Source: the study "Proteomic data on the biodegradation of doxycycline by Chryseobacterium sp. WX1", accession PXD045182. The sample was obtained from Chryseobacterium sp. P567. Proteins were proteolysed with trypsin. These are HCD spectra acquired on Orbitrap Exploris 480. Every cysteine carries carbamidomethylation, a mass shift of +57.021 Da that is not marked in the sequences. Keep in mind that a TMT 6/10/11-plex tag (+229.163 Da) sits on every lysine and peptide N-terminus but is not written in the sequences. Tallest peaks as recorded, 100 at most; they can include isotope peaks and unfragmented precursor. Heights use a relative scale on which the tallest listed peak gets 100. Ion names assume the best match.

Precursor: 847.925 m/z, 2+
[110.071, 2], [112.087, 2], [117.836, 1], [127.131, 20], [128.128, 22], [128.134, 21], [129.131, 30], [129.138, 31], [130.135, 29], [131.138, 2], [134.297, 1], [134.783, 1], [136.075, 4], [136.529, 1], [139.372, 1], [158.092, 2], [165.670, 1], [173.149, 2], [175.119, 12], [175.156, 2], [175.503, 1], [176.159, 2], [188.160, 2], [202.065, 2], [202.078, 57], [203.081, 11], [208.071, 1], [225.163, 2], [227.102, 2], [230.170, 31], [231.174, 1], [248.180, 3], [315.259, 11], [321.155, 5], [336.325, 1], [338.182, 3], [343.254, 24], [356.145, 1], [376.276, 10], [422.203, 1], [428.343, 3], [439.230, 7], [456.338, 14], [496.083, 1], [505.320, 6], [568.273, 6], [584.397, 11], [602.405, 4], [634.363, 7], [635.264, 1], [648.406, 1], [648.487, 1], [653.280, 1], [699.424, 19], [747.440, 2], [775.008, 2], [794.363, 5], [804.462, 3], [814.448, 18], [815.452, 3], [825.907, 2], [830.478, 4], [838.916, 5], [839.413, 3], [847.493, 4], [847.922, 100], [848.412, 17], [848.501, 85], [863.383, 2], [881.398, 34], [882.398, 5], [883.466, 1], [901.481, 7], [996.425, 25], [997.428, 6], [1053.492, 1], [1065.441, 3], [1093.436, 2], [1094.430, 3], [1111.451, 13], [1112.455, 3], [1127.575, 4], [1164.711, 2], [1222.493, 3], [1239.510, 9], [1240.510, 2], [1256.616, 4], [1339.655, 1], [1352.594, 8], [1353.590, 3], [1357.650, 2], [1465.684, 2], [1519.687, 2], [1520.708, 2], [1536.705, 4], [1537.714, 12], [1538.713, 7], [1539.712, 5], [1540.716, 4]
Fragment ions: 175.119 -> y(1); 338.182 -> y(2); 439.230 -> y(3); 568.273 -> y(4); 794.363 -> y(6); 881.398 -> y(7); 996.425 -> y(8); 1111.451 -> y(9); 1239.510 -> y(10); 1352.594 -> y(11); 343.254 -> b(1); 456.338 -> b(2); 584.397 -> b(3); 699.424 -> b(4); 814.448 -> b(5); 901.481 -> b(6); 1127.575 -> b(8); 1256.616 -> b(9); 158.092 -> y(1)-NH3; 321.155 -> y(2)-NH3; 422.203 -> y(3)-NH3; 863.383 -> y(7)-H2O; 1093.436 -> y(9)-H2O; 1094.430 -> y(9)-NH3; 1222.493 -> y(10)-NH3; 883.466 -> b(6)-H2O; 1339.655 -> b(10)-H2O; 315.259 -> a(1); 428.343 -> a(2); 838.916 -> precursor-H2O^2; 847.922 -> precursor^2; 227.102 -> internal PE; 356.145 -> internal PEE; 112.087 -> imm. R-NH3; 136.075 -> imm. Y; 230.170 -> tag ion; 127.131 -> reporter ion; 128.128 -> reporter ion; 128.134 -> reporter ion; 129.131 -> reporter ion; 129.138 -> reporter ion; 130.135 -> reporter ion; 131.138 -> reporter ion; 231.174 -> tag ion isotope; 815.452 -> b(5) isotope; 839.413 -> precursor-H2O^2 isotope; 882.398 -> y(7) isotope; 997.428 -> y(8) isotope; 1112.455 -> y(9) isotope; 1240.510 -> y(10) isotope; 1353.590 -> y(11) isotope
Sequence: LIQN[Deamidated]DSPEETYR
Reliability: 99%
Mods: deamidation on N4 | Formula: C70[13C]4H116N17[15N]O27 | Calculated mass: 1693.8362 Da | Share of listed intensity explained: 66% | Bond coverage: 10 of 11 | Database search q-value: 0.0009 | Neutral mass: 1693.835 Da